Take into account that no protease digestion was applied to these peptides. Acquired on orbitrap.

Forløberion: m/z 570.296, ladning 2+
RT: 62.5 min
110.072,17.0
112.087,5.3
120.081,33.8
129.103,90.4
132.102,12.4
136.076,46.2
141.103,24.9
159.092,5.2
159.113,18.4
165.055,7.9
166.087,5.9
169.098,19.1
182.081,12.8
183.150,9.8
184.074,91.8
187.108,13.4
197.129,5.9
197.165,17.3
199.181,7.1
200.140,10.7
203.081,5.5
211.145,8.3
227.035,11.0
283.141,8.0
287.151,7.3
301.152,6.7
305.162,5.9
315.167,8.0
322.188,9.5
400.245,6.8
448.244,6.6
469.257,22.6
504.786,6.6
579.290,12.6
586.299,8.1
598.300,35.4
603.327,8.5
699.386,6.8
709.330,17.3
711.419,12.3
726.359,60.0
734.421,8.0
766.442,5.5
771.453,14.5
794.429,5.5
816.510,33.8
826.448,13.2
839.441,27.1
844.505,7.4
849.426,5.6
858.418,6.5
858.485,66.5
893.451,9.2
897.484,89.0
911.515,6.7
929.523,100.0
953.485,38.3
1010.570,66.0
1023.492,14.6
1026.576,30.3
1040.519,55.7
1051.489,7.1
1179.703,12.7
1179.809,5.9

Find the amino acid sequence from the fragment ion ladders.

The precursor is at m/z 570.296, its charge is 2+, and its neutral mass is 1138.577 Da.

y ions, from the C-terminus, starting at water plus a proton (19.018):
y1 166.087: +147.069 = F
y2 322.188: +156.101 = R
y3 469.257: +147.069 = F
y4 598.300: +129.043 = E
y5 726.359: +128.059 = Q
y6 839.441: +113.082 = L/I
y7 953.485: +114.044 = N
y8 1040.519: +87.034 = S
From: last y ion; to: whole peptide (MH+); difference: 99.07 = V

Beginning at a proton (1.007), read the b ions from the N-terminus:
b2 187.108: +186.101 = a gap that could be S + V
b3 301.152: +114.044 = N

The sequence assigned to this spectrum is VSNLQEFRF, and its computed mass is 1138.577 Da. Note that the steps do not separate L from I.

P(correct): 99%
Fragment assignments:
ion	m/z
imm(R-17)	112.087
imm(F)	120.081
a2	159.113
y1	166.087
b2-18	169.098
b2	187.108
b3-18	283.141
b3	301.152
y2-17	305.162
SNL internal	315.167
y2	322.188
y3	469.257
y4	598.300
y5-17	709.330
y5	726.359
y6	839.441
y7	953.485
y8-17	1023.492
y8	1040.519